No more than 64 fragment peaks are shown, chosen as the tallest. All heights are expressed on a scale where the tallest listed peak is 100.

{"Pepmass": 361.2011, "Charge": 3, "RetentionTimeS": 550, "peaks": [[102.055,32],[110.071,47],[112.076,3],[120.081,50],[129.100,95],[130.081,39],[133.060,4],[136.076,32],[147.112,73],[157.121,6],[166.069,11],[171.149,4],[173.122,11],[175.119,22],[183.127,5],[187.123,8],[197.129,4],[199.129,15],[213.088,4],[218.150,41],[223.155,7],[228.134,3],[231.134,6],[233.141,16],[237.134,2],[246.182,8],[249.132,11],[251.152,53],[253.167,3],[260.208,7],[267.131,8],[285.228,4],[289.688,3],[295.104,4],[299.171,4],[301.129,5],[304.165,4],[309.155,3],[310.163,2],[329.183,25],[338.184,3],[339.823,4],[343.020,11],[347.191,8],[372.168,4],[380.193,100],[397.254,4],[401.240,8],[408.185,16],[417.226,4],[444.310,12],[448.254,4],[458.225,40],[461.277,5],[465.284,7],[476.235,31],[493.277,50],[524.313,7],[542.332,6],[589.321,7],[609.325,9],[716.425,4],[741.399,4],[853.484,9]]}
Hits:
1) LHELLEEAK (prob. 0.99)
Mods: none | Formula: C48H80N12O16 | Backbone bonds with an ion: 7 of 8 | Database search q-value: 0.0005 | Measured neutral mass: 1080.581 Da | Stretches of unproven order: L1-H2
What each peak is: Imm-E = 102.06, Imm-H = 110.07, y1 = 147.11, y2 = 218.15, a2 = 223.16, b2-H2O = 233.14, b2 = 251.15, y3-H2O = 329.18, y3 = 347.19, b3 = 380.19, y4-H2O = 458.23, a4 = 465.28, y4 = 476.24, b4 = 493.28, y5 = 589.32

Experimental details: Digestion: trypsin.